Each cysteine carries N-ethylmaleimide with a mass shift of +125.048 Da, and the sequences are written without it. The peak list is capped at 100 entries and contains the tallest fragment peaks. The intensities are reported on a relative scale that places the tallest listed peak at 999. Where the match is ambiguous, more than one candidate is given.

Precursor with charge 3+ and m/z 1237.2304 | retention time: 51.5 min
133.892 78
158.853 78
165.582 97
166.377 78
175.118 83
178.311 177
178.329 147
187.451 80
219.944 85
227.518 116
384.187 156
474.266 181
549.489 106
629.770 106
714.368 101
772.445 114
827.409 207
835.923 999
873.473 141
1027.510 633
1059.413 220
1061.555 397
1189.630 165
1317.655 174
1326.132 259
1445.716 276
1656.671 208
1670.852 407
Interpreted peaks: 175.118 y1 +R | 474.266 y4 +DLA | 772.445 y7 +NLA | 873.473 y8 +T | 1061.555 y10 +ST | 1189.630 y11 +Q | 1317.655 y12 +Q | 1445.716 y13 +Q | 1670.852 y15 +PQ | 835.923 y15++ | 1027.510 y19++ | 1326.132 y25++ | 1059.413 b11 | 1656.671 b17 | 714.368 y13-H2O++ | 827.409 y15-NH3++ | 384.187 int. PASQ
Sequence: EPATGGDEQSSPANEDAPASQPQQQQSTTNLADLAR (confidence 90%)
Mods: none
Monoisotopic mass: 3708.6735 Da
Mass error: -1.1 ppm
Intensity explained: 80%
Bonds covered: 11 of 35
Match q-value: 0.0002
Observed mass: 3708.669 Da
Order not shown by the fragments: E1-S11, P12-A17, P18-Q21, P22-Q23, S27-T28, N30-A32, D33-A35

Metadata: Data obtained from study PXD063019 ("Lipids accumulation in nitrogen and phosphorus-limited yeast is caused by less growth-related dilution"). Species listed for the study: Yarrowia lipolytica and Rhodotorula toruloides. Conditions of this sample: strain: IFO0880; material: cells; method: label-free data-dependent acquisition, Orbitrap Fusion Lumos. The digesting enzyme was trypsin. Ions fragmented via HCD.